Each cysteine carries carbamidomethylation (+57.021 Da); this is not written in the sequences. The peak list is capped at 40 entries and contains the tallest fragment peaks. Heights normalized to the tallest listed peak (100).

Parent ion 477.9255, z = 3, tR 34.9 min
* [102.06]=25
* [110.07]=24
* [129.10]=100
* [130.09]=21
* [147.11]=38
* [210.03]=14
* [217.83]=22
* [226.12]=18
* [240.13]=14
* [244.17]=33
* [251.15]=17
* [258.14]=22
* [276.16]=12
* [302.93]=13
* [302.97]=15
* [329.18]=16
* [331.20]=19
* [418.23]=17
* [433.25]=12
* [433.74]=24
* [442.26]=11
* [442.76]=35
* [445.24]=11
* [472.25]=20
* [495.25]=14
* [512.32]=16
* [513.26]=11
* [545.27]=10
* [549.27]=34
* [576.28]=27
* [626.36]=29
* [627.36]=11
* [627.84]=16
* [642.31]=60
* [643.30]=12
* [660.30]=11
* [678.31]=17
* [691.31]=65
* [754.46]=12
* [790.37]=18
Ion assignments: 147.11 [y1]; 276.16 [y2]; 418.23 [y4]; 549.27 [y5]; 678.31 [y6]; 512.32 [b4]; 626.36 [b5]; 754.46 [b6]; 442.26 [b7++]; 129.10 [y1-H2O]; 130.09 [y1-NH3]; 258.14 [y2-H2O]; 329.18 [y3-H2O]; 660.30 [y6-H2O]; 433.25 [b7-H2O++]; 433.74 [b7-NH3++]; 472.25 [precursor-NH3+++]; 102.06 [imm E]
First choice: LRELNKEMAAEK (prob. 0.99)
Mods: none | Molecular formula: C60H106N18O20S | Monoisotopic mass: 1430.7551 Da | Precursor mass error: -0.3 ppm | Explained intensity: 48% | Backbone bonds with an ion: 7 of 11 | Organism: Homo sapiens | Measured neutral mass: 1430.755 Da | Order not shown by the fragments: L1-L4
Probable second peptide in the scan: KAEPSEVDMNSPK, 3+, precursor 477.90. Ions: 244.17 [y2]; 331.20 [y3]; 445.24 [y4]; 513.26 [b5]; 576.28 [y5]; 642.31 [b6]; 691.31 [y6]; 790.37 [y7]

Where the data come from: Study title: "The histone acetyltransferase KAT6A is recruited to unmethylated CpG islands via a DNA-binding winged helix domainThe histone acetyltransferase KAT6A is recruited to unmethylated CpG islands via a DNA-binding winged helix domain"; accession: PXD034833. This sample is of Homo sapiens origin. The proteins were cleaved with trypsin. Fragmentation by HCD; spectra measured on Q Exactive HF.